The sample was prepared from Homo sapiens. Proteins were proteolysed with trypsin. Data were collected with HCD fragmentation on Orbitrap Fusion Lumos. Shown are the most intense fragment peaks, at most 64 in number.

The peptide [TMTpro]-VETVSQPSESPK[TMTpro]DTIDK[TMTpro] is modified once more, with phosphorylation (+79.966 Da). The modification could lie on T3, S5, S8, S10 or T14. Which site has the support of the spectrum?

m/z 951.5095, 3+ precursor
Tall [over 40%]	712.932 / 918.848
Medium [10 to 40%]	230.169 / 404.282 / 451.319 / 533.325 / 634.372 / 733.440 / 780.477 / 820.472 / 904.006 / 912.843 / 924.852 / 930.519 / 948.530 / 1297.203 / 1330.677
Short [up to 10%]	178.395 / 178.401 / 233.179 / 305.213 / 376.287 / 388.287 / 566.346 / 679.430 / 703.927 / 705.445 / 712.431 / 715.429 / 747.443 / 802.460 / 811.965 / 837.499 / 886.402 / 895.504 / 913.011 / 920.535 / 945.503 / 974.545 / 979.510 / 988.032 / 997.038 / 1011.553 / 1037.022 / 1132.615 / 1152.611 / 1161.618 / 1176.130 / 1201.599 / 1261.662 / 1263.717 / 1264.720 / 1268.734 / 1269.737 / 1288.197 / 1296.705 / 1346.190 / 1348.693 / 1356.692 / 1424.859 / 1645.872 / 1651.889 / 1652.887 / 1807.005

The modification sits at S10, so the peptide is [TMTpro]-VETVSQPSES[Phospho]PK[TMTpro]DTIDK[TMTpro]. A modification at S10 accounts for b8 at 1132.615 and b9 at 1261.662, whereas one at S8 does not. The modification must be on S10, not on T14, to fit y7(2+) at 712.932, y4 at 780.477 and y5 at 895.504. On the basis of b5 at 820.472, b6 at 948.530 and b9 at 1261.662, the site that fits is S10, not S5.

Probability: 0.99
Fragment ions:
* 451.319 = y1
* 566.346 = y2
* 679.430 = y3
* 780.477 = y4
* 895.504 = y5
* 1424.859 = y7
* 712.932 = y7(2+)
* 404.282 = b1
* 533.325 = b2
* 634.372 = b3
* 733.440 = b4
* 820.472 = b5
* 948.530 = b6
* 1132.615 = b8
* 1261.662 = b9
* 979.510 = b12(2+)
* 1037.022 = b13(2+)
* 1201.599 = b16(2+)
* 703.927 = y7-H2O(2+)
* 747.443 = y8-H3PO4(2+)
* 811.965 = y9-H3PO4(2+)
* 1807.005 = y11-H3PO4
* 904.006 = y11-H3PO4(2+)
* 1011.553 = y13-H3PO4(2+)
* 1176.130 = y16-H3PO4(2+)
* 715.429 = b4-H2O
* 802.460 = b5-H2O
* 930.519 = b6-H2O
* 1330.677 = b10-H3PO4
* 988.032 = b13-H3PO4(2+)
* 1152.611 = b16-H3PO4(2+)
* 376.287 = a1
* 705.445 = a4
* 920.535 = a6
* 918.848 = precursor-H3PO4(3+)
* 945.503 = precursor-H2O(3+)
* 974.545 = internal-PK[TMTpro]DTID
* 305.213 = intact tag